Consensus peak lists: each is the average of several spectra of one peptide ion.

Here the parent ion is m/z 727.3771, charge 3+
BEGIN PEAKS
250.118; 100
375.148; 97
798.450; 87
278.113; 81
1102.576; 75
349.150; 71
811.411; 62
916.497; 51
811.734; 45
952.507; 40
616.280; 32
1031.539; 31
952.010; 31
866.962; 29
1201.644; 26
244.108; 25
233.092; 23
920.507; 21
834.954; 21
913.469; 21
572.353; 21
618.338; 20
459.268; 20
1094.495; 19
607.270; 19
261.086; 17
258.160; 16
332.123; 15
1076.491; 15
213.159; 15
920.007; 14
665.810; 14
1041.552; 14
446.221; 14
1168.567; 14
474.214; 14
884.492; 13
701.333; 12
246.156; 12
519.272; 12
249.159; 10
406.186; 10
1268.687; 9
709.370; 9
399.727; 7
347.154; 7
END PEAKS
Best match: NYAVGM[+15.9949]LFLNKDPELAAAAR
Estimated probability: 0.99
Chemical formula: C97H154N26O29S; Theoretical neutral mass: 2179.1096 Da; Bond coverage: 10 of 19; Protein match: Glutamate synthase [NADPH] large chain (gltB, P09831); Protein positions: 80-99; Organism: Escherichia coli; Order not fixed by the main ion series: N1-Y2, G5-F8, L9-N10, P13-E14, A19-R20
Interpreted peaks: {"246.156": "y2", "250.118": "a2", "261.086": "b2-NH3", "278.113": "b2", "332.123": "b3-NH3", "349.150": "b3", "399.727": "y8++", "459.268": "y5", "572.353": "y6", "798.450": "y8", "834.954": "y16-CH4SO++", "866.962": "y16++", "884.492": "y17-CH4SO++", "913.469": "y9", "916.497": "y17++", "920.007": "y18-CH4SO++", "920.507": "y18-CH4SO++ isotope", "952.010": "y18++", "952.507": "y18++ isotope", "1041.552": "y10", "1268.687": "y12"}

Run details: Species sampled: Escherichia coli. Fragment ions were generated by HCD.